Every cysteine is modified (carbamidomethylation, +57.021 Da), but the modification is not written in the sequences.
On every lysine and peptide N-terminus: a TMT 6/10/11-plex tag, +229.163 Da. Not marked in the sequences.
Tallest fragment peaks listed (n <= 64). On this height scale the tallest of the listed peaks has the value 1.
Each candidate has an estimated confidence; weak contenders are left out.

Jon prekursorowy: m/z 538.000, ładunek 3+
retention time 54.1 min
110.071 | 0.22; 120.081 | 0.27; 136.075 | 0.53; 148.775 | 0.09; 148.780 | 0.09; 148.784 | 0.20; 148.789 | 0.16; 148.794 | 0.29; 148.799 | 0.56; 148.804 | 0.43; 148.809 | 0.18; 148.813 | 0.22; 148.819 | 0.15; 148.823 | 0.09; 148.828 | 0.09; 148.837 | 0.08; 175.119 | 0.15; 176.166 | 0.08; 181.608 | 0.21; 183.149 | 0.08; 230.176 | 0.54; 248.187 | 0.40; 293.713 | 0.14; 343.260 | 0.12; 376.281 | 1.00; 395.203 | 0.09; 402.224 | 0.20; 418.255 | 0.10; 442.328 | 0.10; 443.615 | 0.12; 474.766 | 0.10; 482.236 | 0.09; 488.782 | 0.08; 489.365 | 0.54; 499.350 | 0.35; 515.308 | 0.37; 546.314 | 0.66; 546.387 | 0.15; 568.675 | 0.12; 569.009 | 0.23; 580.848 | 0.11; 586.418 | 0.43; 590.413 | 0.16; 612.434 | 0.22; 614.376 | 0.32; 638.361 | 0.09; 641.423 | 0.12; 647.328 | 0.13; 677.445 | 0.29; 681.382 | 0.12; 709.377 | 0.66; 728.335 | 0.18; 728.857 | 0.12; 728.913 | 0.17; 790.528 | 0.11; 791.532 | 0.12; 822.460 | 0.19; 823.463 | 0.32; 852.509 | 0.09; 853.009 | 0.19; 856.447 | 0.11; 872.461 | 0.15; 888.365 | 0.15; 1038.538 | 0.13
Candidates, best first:
1. TSQYLLSTLK (0.99)
Monoisotopic mass: 1610.9649 Da | Explained intensity: 30% | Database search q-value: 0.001 | Protein match: Proline--tRNA ligase (proS, Q8X8W2) | Measured neutral mass: 1610.978 Da
Labelled peaks:
  376.281 y1
  489.365 y2
  590.413 y3
  677.445 y4
  790.528 y5
  418.255 b2
  546.314 b3
  709.377 b4
  822.460 b5
  681.382 a4
  136.075 imm. Y

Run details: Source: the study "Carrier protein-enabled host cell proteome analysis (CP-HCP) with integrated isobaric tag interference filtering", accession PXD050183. The specimen is from Escherichia coli. Conditions of this sample: strain: DH5-alpha; material: cell lysate digest; medium: LB broth. Enzyme used for proteolysis: trypsin. Acquisition: HCD on Orbitrap Fusion.